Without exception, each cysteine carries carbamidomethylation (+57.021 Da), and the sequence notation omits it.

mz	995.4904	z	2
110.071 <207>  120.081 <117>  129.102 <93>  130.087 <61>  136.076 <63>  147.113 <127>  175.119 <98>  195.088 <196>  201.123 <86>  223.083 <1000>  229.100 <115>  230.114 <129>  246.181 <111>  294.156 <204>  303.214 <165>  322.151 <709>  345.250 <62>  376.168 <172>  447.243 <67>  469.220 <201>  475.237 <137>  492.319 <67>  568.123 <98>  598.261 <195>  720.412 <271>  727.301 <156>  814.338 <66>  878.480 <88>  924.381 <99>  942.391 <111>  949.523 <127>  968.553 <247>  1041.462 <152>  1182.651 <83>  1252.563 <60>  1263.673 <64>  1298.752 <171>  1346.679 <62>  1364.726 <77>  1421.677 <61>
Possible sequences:
1. [+27.9949]-GHVFEESQVAGTPMFVVK - good, 85%
Elemental formula: C90H136N22O27S
Monoisotopic mass: 1988.9666 Da
Cleavages seen: 14 of 17
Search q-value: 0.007
Neutral mass: 1988.966 Da
Stretches of unproven order: G1-H2, G11-T12, P13-M14
Explained peaks:
110.071 → imm. H
120.081 → imm. F
129.102 → y1-H2O
130.087 → y1-NH3
147.113 → y1
195.088 → a2
223.083 → b2
229.100 → internal PM
230.114 → internal AGT
246.181 → y2
294.156 → a3
322.151 → b3
345.250 → y3
376.168 → internal PMF
469.220 → b4
475.237 → internal PMFV
492.319 → y4
598.261 → b5
720.412 → y6
727.301 → b6
814.338 → b7
878.480 → y8
924.381 → b8-H2O
942.391 → b8
949.523 → y9
1041.462 → b9
1252.563 → b12-H2O
1263.673 → y12

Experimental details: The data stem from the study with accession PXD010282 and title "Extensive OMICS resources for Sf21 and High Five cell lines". The study covers Spodoptera frugiperda and Trichoplusia ni. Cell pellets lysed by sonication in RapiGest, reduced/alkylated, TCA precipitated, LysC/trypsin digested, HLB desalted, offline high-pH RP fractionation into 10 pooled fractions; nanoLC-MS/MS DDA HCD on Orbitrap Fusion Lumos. Sample details: strain: Sf21; material: cells; extract: tryptic peptides, high pH reversed-phase prefractionated; method: MaxQuant Andromeda peak list, HCD FTMS. Digestion: trypsin. The software merged each recognised isotope cluster into one peak at charge 1.